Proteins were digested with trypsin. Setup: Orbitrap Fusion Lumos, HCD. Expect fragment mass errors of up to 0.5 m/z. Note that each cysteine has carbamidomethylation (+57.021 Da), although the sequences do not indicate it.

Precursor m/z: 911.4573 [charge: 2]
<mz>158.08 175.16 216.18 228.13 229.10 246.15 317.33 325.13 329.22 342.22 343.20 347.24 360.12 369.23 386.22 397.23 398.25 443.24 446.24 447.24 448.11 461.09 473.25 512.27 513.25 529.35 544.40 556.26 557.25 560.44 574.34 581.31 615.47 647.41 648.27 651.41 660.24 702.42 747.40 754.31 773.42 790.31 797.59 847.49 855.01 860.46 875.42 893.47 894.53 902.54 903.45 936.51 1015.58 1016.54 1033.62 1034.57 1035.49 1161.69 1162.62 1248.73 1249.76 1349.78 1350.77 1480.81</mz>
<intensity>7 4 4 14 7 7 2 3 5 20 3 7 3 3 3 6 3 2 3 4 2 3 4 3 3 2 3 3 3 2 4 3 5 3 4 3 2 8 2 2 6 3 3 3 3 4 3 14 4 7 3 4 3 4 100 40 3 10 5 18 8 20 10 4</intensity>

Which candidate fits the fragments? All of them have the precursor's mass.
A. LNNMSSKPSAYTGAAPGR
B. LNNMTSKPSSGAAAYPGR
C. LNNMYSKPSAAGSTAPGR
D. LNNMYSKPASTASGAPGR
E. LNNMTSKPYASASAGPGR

Option E: LNNMTSKPYASASAGPGR. b and y ions matched to peaks: 12 for A, 16 for B, 11 for C, 12 for D and 22 for E.

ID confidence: very strong, 99%
Peaks accounted for:
* 1033.62 = y11
* 1034.57 = y11 M+1
* 342.22 = b3
* 1349.78 = y14
* 1248.73 = y13
* 228.13 = b2
* 1161.69 = y12
* 1350.77 = y14 M+1
* 1249.76 = y13 M+1
* 702.42 = y8
* 158.08 = y1-NH3
* 902.54 = p-H2O²⁺
* 773.42 = y9
* 329.22 = y3
* 615.47 = y7
* 1162.62 = y12 M+1
* 936.51 = y10
* 574.34 = b5
* 1480.81 = y15
* 1016.54 = y11-NH3
* 473.25 = b4
* 175.16 = y1
* 386.22 = y4
* 544.40 = y6
* 1015.58 = y11-H2O
* 556.26 = b5-H2O
* 325.13 = b3-NH3
* 369.23 = y4-NH3
* 855.01 = y17²⁺